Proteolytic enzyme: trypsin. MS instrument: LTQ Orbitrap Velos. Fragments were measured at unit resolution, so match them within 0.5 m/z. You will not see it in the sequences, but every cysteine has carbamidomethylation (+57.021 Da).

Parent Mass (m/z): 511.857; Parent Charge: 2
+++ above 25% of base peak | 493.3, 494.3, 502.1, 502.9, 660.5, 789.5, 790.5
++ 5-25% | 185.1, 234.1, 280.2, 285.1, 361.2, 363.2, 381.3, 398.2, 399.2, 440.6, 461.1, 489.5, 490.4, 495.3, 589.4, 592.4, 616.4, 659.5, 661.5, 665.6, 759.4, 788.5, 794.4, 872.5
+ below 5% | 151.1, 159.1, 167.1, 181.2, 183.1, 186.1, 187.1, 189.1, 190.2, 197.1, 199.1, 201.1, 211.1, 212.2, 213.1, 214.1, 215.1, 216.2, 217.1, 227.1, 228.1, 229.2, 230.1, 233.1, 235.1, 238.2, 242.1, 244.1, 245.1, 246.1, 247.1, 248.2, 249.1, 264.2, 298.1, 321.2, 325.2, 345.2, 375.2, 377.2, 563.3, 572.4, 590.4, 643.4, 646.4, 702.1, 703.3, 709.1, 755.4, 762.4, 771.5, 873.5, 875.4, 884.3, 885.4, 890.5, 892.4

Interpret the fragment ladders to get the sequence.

The precursor m/z of 511.857 at charge 2+ translates to a neutral mass of 1021.699 Da.

Reading from the C-terminal end, the y series starts at water plus a proton (19.018):
y2 264.2: +245.2 = a gap that could be M + N
y3 377.2: +113.0 = L/I
y4 490.4: +113.2 = L/I
y5 589.4: +99.0 = V
y6 660.5: +71.1 = A
y7 789.5: +129.0 = E
Step from the last y ion to MH+: 233.2 = a gap (residues unknown)

b ions in order from the N-terminus, measured from a proton (1.007):
b 234.1: +233.1 = a gap (residues unknown)
b 363.2: +129.1 = E
b 646.4: +283.2 = a gap that could be P + W
b 759.4: +113.0 = L/I
b 872.5: +113.1 = L/I
Delta mass, final b ion to full peptide (MH+ minus water): 132.2 = a gap (residues unknown)

So far the sequence reads {233.1}EAVLLL{132.2}, with masses in place of the unread parts. Read L as L or I.

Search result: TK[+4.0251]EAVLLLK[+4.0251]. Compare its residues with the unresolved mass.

The gap of 233.1 is TK[+4.0251], calculated 233.168.
The gap of 132.2 is K[+4.0251], calculated 132.120.
The whole peptide comes to 1021.699 Da, against 1021.699 measured.

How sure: 99%
Peak labels: 789.5: y7; 502.9: precursor-H2O++; 660.5: y6; 790.5: y7 iso1; 490.4: y4; 234.1: b2; 363.2: b3; 661.5: y6 iso1; 872.5: b8; 589.4: y5; 759.4: b7; 643.4: y6-NH3; 646.4: b6; 377.2: y3; 216.2: b2-H2O; 873.5: b8 iso1; 771.5: y7-H2O; 345.2: b3-H2O; 590.4: y5 iso1; 264.2: y2; 572.4: y5-NH3